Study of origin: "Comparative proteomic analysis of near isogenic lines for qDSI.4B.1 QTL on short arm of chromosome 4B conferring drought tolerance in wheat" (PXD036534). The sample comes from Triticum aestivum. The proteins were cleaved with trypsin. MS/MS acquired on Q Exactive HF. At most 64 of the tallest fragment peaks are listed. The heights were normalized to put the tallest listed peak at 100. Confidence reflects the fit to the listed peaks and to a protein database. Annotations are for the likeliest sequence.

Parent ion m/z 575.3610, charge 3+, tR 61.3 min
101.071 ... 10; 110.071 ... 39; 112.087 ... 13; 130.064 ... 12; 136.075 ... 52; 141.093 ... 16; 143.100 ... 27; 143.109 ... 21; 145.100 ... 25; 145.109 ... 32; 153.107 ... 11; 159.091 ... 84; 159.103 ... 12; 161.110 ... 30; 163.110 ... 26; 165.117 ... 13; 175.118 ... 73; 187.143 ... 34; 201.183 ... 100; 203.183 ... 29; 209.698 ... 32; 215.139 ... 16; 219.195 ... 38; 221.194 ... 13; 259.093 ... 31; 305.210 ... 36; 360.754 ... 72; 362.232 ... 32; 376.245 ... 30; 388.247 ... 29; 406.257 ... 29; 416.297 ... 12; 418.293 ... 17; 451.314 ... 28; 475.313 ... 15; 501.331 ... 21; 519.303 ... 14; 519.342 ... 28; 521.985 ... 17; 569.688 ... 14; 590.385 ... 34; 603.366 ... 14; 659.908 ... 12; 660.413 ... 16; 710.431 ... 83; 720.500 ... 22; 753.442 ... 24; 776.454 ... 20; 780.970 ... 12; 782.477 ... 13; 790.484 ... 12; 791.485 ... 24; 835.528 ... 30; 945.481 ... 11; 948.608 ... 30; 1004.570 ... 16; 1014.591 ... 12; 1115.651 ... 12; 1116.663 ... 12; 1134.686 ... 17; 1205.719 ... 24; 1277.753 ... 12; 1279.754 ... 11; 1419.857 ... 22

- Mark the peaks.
  112.09 imm(R-NH3), 159.09 imm(W), 175.12 y1+, 305.21 whole tag, 360.75 y3++, 406.26 b1+, 501.33 b2-H2O+, 519.34 b2+, 569.69 precursor-NH3+++, 590.39 b3+, 603.37 y7++, 659.91 y8++, 660.41 y8++ M+1, 710.43 b7-NH3++, 720.50 y3+, 776.45 b4+, 835.53 y4+, 948.61 y5+, 1004.57 b6+, 1134.69 y6+, 1205.72 y7+

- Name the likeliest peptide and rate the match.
  * [+304.2054]-TIAWLDK[+304.2054]LR	secure

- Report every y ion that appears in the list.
  y1, y3, y4, y5, y6, y7 and y8.

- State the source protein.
  Succinate dehydrogenase [ubiquinone] flavoprotein subunit, mitochondrial (CFC21_067907, A0A9R1KP48), residues 469 to 477 (not unique: other genes encoding it, 6).

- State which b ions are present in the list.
  b1, b2, b3, b4 and b6.